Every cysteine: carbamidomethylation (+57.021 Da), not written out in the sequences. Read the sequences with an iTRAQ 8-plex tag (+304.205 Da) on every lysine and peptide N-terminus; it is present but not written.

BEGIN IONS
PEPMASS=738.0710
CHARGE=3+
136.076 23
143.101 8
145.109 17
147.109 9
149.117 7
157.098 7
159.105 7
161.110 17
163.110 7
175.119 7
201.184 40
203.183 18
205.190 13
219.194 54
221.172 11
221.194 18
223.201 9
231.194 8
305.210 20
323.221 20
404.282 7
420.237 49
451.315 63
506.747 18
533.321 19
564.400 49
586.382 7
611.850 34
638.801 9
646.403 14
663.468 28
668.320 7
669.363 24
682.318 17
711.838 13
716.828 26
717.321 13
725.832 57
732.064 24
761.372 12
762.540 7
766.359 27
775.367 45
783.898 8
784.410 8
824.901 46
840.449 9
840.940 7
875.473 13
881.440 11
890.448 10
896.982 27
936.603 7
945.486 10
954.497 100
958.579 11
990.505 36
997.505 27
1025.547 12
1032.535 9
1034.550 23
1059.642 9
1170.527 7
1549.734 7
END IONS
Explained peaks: nothing assigned
Ranking: unidentified

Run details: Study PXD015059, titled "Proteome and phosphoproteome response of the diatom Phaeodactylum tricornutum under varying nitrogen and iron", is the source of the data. Sampled organism(s): Phaeodactylum tricornutum. Experimental condition: material: cells. The protease here was trypsin. The instrument used was LTQ Orbitrap Velos.